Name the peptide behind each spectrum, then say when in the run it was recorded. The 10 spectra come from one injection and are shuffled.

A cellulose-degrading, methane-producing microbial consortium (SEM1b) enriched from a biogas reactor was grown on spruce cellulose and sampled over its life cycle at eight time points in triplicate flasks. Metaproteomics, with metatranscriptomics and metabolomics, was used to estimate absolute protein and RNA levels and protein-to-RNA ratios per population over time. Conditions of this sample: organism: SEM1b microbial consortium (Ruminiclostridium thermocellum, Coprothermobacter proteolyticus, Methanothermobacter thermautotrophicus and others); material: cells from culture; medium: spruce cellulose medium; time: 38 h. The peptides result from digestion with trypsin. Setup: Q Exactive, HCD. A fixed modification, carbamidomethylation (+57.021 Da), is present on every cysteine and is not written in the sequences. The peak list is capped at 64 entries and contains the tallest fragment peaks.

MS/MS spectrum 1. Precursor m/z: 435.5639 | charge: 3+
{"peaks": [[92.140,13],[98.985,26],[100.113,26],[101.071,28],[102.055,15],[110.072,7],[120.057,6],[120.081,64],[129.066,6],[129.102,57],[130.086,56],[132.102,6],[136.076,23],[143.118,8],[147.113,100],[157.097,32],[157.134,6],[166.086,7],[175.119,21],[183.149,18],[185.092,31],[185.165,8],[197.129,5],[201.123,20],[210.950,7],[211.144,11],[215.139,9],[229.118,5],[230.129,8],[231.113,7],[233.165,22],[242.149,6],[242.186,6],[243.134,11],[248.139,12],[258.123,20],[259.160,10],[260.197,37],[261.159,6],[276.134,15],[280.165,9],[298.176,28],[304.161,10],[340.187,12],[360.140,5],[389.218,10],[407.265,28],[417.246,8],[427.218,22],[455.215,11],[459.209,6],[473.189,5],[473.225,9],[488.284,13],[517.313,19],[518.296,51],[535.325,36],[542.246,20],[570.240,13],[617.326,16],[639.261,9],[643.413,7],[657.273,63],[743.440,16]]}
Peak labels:
imm. Q	101.071
imm. E	102.055
imm. F	120.081
y1-H2O+	129.102
y1-NH3+	130.086
y1+	147.113
a2+	157.097
internal PI-CO	183.149
b2+	185.092
internal DI-CO	201.123
internal PI	211.144
internal IE-CO	215.139
internal DI	229.118
internal FI-CO	233.165
internal IQ	242.149
y2-H2O+	242.186
internal IE	243.134
internal QF-CO	248.139
y2+	260.197
internal FI	261.159
internal QF	276.134
b3-H2O+	280.165
b3+	298.176
internal PIE	340.187
internal IQF	389.218
y3+	407.265
b4+	427.218
internal PIED	455.215
internal IEDD	473.189
y4-H2O+	517.313
y4-NH3+	518.296
y4+	535.325
b5+	542.246
internal PIEDD	570.240
b6-H2O+	639.261
b6+	657.273
ID: SPIEDDIQFIK (0.98)
Recorded at 36.2 min

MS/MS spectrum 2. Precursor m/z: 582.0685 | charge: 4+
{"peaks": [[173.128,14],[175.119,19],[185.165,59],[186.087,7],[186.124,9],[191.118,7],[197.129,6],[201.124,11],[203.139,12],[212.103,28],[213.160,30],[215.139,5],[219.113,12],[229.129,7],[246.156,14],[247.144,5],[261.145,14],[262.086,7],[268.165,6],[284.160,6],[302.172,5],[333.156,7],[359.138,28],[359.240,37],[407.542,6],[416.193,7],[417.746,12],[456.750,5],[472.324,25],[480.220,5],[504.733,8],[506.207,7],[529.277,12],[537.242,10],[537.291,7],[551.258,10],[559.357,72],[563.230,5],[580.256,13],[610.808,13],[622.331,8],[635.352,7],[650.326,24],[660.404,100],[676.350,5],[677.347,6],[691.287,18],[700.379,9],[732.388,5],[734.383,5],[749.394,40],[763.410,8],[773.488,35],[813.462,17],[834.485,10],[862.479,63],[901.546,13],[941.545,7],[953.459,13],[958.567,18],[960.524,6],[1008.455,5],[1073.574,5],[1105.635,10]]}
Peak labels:
internal SL-CO	173.128
y1+	175.119
a2+	185.165
internal GQ	186.087
internal IT-H2O	197.129
internal SL	201.124
internal PN	212.103
b2+	213.160
internal IT	215.139
y2-NH3+	229.129
y2+	246.156
internal NM[+15.9949]	262.086
internal ITS-H2O	284.160
internal ITS	302.172
internal FGQ	333.156
internal PNM[+15.9949]	359.138
y3+	359.240
y4+	472.324
internal HDNI	480.220
internal PNM[+15.9949]F	506.207
b10++	537.291
y5+	559.357
internal PNM[+15.9949]FG	563.230
b11++	610.808
b6+	635.352
y6+	660.404
internal PNM[+15.9949]FGQ	691.287
y13++	732.388
b7+	749.394
y7+	773.488
a8+	834.485
b8+	862.479
y8+	901.546
y9-NH3+	941.545
y9+	958.567
b10+	1073.574
y10+	1105.635
ID: VIVAHDNIPNM[+15.9949]FGQITSLIAR (0.99)
Recorded at 44.5 min

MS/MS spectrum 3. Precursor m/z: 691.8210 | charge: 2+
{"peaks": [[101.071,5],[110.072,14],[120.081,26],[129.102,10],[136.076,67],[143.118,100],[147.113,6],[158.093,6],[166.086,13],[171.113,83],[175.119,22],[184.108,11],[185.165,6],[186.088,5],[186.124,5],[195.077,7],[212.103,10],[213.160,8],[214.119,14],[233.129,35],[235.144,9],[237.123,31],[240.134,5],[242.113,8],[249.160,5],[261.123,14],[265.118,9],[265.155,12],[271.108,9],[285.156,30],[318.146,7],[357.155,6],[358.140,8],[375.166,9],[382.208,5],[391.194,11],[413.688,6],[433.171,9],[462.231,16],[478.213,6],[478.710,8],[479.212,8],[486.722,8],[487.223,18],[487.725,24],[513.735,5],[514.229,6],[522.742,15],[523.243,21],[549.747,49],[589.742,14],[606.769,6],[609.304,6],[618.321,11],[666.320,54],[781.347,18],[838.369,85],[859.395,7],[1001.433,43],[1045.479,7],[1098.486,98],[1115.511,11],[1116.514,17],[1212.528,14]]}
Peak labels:
imm. F	120.081
imm. Y	136.076
a2+	143.118
y1-NH3+	158.093
b2+	171.113
y1+	175.119
internal NP-CO	184.108
internal VN-CO	186.124
internal NP	212.103
internal VN	214.119
internal PY-CO	233.129
internal PY	261.123
b3+	285.156
internal PYG	318.146
internal NPY	375.166
b4+	382.208
y3+	391.194
internal PYGD	433.171
y4+	462.231
y10++	549.747
y11++	606.769
y5+	609.304
y6+	666.320
y7+	781.347
y8+	838.369
y9+	1001.433
y10+	1098.486
y11+	1212.528
ID: AVNPYGDGFASER (0.99)
Recorded at 20.3 min

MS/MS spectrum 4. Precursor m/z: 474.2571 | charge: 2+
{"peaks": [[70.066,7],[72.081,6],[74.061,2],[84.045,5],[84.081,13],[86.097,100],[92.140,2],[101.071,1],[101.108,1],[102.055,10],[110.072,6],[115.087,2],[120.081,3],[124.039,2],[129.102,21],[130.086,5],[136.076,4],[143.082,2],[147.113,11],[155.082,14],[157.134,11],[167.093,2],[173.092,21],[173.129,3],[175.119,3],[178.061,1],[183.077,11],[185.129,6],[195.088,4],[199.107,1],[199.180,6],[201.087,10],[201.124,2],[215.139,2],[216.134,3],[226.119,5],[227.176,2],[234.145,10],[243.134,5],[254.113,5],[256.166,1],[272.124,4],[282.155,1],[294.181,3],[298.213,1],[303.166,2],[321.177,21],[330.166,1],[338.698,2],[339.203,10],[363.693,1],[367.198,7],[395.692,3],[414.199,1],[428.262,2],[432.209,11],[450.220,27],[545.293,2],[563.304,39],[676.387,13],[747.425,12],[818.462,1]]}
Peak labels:
imm. E-H2O	84.045
imm. K-NH3	84.081
imm. L/I	86.097
imm. K	101.108
a1+	102.055
internal AA-CO	115.087
y1-H2O+	129.102
y1-NH3+	130.086
internal AA	143.082
y1+	147.113
internal AL-CO	157.134
a2+	173.092
b2-H2O+	183.077
internal AL	185.129
internal LI-CO	199.180
b2+	201.087
internal IE-CO	215.139
y2-H2O+	216.134
internal LI	227.176
y2+	234.145
internal IE	243.134
b3-H2O+	254.113
internal AAL	256.166
b3+	272.124
y5++	282.155
internal ALI	298.213
y3-H2O+	303.166
y3+	321.177
internal IES	330.166
y6++	338.698
b4-H2O+	367.198
y4-H2O+	432.209
y4+	450.220
y5-H2O+	545.293
y5+	563.304
y6+	676.387
y7+	747.425
y8+	818.462
ID: EAALIESSK (0.99)
Recorded at 14.6 min

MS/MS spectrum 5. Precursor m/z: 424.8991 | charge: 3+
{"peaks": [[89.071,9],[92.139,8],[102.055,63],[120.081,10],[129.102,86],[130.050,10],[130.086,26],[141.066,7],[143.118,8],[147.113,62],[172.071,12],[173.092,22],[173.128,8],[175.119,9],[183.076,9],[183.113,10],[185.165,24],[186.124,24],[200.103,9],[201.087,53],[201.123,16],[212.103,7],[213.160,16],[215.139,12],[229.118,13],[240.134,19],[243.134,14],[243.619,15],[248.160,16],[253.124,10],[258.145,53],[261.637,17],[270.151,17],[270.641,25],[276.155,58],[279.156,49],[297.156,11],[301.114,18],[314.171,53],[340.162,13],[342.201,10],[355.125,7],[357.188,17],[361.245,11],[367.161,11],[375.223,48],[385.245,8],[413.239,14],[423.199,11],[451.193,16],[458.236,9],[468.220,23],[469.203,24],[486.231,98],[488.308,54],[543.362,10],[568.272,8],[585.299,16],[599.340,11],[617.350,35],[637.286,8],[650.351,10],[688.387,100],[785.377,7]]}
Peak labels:
imm. E	102.055
y1-H2O+	129.102
y1-NH3+	130.086
y1+	147.113
internal GN	172.071
internal AE-CO	173.092
internal AE-H2O	183.076
internal LV-CO	185.165
b2+	186.124
internal AE	201.087
internal EV-CO	201.123
internal LV	213.160
internal EL-CO	215.139
internal EV	229.118
internal EL	243.134
b5++	243.619
y2-H2O+	258.145
y2+	276.155
internal GNE	301.114
internal AEL	314.171
b4-NH3+	340.162
internal ELV	342.201
b4+	357.188
y3+	375.223
internal VAEL	413.239
a5+	458.236
b5-H2O+	468.220
b5-NH3+	469.203
b5+	486.231
y4+	488.308
b6-NH3+	568.272
b6+	585.299
y5-H2O+	599.340
y5+	617.350
y6+	688.387
b8+	785.377
ID: GKGNEVAELVEK (0.99)
Recorded at 16.4 min

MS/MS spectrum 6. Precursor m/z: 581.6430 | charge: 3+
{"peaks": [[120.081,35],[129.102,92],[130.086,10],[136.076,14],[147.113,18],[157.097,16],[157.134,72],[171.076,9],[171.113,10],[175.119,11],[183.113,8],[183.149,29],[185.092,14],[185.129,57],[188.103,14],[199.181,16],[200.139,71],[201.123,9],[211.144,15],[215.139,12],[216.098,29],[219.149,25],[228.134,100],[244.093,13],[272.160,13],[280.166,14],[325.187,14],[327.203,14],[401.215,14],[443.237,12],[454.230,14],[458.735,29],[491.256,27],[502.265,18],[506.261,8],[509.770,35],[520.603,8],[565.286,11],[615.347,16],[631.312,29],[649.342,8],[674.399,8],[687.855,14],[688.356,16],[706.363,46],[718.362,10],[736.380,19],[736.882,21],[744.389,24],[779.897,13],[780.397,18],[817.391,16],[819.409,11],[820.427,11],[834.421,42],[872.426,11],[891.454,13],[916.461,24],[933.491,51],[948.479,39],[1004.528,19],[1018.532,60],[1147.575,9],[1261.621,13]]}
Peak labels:
imm. F	120.081
y1-H2O+	129.102
y1-NH3+	130.086
y1+	147.113
a2+	157.134
b2+	185.129
b3+	272.160
internal PLN	325.187
internal PLNE	454.230
y13+++	491.256
y4+	506.261
y9++	509.770
y10-H2O++	565.286
y11++	631.312
y12++	687.855
y12++ isotope	688.356
y13++	736.380
y13++ isotope	736.882
y14++	779.897
y14++ isotope	780.397
y7+	820.427
y9+	1018.532
y10+	1147.575
y11+	1261.621
ID: ALSPLNEPTASRPFDK (0.99)
Recorded at 22.2 min

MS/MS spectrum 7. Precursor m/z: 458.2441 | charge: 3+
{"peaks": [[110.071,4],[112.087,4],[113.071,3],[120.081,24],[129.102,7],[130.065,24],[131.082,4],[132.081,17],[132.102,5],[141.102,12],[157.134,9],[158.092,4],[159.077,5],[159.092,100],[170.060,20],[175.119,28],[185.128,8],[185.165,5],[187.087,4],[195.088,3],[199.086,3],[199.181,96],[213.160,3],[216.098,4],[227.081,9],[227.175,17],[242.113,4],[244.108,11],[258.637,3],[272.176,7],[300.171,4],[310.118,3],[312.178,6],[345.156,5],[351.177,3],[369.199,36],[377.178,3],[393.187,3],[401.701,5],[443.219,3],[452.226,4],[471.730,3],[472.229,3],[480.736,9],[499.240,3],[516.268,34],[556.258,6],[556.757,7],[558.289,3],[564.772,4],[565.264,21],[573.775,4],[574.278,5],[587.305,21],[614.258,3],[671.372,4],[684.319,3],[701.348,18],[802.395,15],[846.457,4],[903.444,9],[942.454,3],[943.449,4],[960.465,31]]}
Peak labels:
imm. H	110.071
imm. R-NH3	112.087
imm. F	120.081
internal GT-CO	131.082
y1-NH3+	158.092
internal GT	159.077
imm. W	159.092
y1+	175.119
internal GH	195.088
a2+	199.181
internal TN	216.098
b2+	227.175
internal WG	244.108
y4++	258.637
internal LW-CO	272.176
internal LW	300.171
y2+	312.178
internal WGT	345.156
y6++	351.177
y3+	369.199
y7-NH3++	393.187
y7++	401.701
y8-H2O++	443.219
y8++	452.226
y9-H2O++	471.730
y9-H2O++ isotope	472.229
y9++	480.736
y4-NH3+	499.240
y4+	516.268
y10-H2O++	564.772
y10-NH3++	565.264
y10++	573.775
y10++ isotope	574.278
y5+	587.305
y6-NH3+	684.319
y6+	701.348
y7+	802.395
y8+	903.444
y9-H2O+	942.454
y9+	960.465
ID: LLWGTTNAFGHR (0.99)
Recorded at 26.9 min

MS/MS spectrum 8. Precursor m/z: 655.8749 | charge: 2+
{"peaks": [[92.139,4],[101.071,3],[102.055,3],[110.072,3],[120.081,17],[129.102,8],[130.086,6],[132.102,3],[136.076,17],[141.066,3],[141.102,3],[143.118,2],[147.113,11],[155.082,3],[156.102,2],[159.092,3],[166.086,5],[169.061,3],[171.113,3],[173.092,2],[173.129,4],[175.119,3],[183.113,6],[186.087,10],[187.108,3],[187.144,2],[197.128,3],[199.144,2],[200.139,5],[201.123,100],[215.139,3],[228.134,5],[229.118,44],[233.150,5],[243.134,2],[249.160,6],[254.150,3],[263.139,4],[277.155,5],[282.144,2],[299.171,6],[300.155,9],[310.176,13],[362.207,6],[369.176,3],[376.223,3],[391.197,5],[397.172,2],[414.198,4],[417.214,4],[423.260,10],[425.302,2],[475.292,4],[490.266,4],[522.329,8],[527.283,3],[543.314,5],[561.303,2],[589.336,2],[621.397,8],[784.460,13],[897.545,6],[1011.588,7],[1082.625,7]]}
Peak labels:
y1-H2O+	129.102
y1-NH3+	130.086
imm. Y	136.076
y1+	147.113
internal AN	186.087
internal VV	199.144
internal NL-CO	200.139
a2+	201.123
internal NL	228.134
b2+	229.118
internal LY-CO	249.160
internal YV	263.139
internal LY	277.155
b3-H2O+	282.144
internal LAN	299.171
b3+	300.155
y2+	310.176
internal YVV	362.207
internal LYV	376.223
internal NLY	391.197
b4-NH3+	397.172
b4+	414.198
y3+	423.260
internal LYVV	475.292
internal NLYV	490.266
y4+	522.329
b5+	527.283
y5+	621.397
y6+	784.460
y7+	897.545
y8+	1011.588
y9+	1082.625
ID: DLANLYVVLYK (0.99)
Recorded at 52.6 min

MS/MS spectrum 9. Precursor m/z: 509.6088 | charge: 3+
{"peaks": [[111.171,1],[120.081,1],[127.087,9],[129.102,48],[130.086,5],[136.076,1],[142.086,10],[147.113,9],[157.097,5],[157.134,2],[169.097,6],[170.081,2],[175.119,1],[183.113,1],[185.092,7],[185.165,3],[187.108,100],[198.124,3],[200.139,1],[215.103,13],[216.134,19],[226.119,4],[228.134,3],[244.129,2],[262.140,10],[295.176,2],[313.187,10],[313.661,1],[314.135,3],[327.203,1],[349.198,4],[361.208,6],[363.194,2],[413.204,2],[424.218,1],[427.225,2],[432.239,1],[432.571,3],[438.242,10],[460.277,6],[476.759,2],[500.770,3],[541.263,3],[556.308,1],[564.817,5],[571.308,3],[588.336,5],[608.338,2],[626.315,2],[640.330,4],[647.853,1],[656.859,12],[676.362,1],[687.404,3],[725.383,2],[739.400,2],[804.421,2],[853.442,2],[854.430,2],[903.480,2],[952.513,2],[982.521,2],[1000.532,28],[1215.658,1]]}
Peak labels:
y1-H2O+	129.102
y1-NH3+	130.086
y1+	147.113
internal PS-CO	157.097
internal PS	185.092
a2+	187.108
internal SK-H2O	198.124
internal VQ-CO	200.139
b2+	215.103
internal SK	216.134
internal VQ	228.134
y2-H2O+	244.129
y2+	262.140
internal PSK-H2O	295.176
internal PSK	313.187
internal PSE	314.135
internal VQV	327.203
y3+	361.208
internal PSEV	413.204
y12+++	438.242
y4+	460.277
y9++	500.770
internal PSEVQ	541.263
y10-NH3++	556.308
y10++	564.817
y5-NH3+	571.308
y5+	588.336
y11++	608.338
internal PSKPSE	626.315
internal PSEVQV	640.330
y12-H2O++	647.853
y12++	656.859
y6+	687.404
y8+	903.480
y9-H2O+	982.521
y9+	1000.532
y11+	1215.658
ID: DVPSKPSEVQVVDK (0.99)
Recorded at 16.0 min

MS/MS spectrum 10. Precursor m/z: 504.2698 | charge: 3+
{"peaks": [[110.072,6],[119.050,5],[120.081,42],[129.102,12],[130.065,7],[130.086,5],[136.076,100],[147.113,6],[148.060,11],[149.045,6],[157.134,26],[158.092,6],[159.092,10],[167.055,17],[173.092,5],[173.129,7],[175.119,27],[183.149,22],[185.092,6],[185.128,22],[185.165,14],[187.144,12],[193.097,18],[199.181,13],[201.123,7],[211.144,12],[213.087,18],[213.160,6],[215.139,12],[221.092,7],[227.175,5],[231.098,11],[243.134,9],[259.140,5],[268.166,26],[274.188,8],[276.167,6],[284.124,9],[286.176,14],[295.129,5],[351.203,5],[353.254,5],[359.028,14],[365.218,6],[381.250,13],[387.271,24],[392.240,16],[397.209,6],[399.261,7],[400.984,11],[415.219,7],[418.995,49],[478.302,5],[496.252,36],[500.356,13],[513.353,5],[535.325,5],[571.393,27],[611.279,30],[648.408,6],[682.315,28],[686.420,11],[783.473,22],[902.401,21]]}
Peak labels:
imm. Y	136.076
a2+	157.134
y1-NH3+	158.092
internal AT	173.092
y1+	175.119
internal IP-CO	183.149
b2+	185.128
internal TI-CO	187.144
internal GY-CO	193.097
internal IP	211.144
internal TI	215.139
internal GY	221.092
y2-NH3+	259.140
b3-H2O+	268.166
y2+	276.167
b3+	286.176
b4-H2O+	381.250
b4+	399.261
b5-H2O+	478.302
y4+	496.252
y5+	611.279
b7-H2O+	648.408
y6+	682.315
y8+	902.401
ID: IATIPIGYADGYTR (0.99)
Recorded at 34.4 min